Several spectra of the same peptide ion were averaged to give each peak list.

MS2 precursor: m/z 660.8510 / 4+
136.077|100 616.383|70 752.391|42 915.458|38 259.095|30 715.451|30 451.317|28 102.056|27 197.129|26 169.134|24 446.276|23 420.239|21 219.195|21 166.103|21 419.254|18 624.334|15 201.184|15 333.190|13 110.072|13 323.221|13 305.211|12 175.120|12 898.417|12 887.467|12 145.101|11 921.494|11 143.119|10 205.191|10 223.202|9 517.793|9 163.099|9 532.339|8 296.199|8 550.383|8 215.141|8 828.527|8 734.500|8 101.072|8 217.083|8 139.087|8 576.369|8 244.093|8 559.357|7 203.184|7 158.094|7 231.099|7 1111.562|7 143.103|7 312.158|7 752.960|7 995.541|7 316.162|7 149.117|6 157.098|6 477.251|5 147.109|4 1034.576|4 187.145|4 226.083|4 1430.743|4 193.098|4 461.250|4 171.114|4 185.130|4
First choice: [iTRAQ8plex]-N[Deamidated]GFAGYPVVTEENELVGIITGR
Estimated probability: 99%
Not ruled out: none
Modifications: an iTRAQ 8-plex tag on the N-terminus and deamidation on N1
Calculated monoisotopic mass: 2639.3750 Da
From protein: Inosine-5'-monophosphate dehydrogenase (guaB, P0ADG7)
Position in protein: 116-137
What each peak is: y1 175.120 | y3 333.190 | y4 446.276 | y5 559.357 | y6 616.383 | y7 715.451 | y8 828.527 | y13 1430.743 | b1 420.239 | b3 624.334 | b5 752.391 | b6 915.458 | b8 1111.562 | y1-17 158.094 | y3-17 316.162 | b6-17 898.417 | a6 887.467 | GI-28 internal 143.119 | VG internal 157.098 | PV-28 internal 169.134 | GI internal 171.114 | IT-28 internal 187.145 | PV internal 197.129 | IT internal 215.141 | EN-18 internal 226.083 | TE internal 231.099 | EN internal 244.093 | EE internal 259.095 | PVV internal 296.199 | imm E 102.056 | imm Y 136.077 | cleaved tag 305.211

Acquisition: organism=Escherichia coli. How were the ions fragmented? By HCD.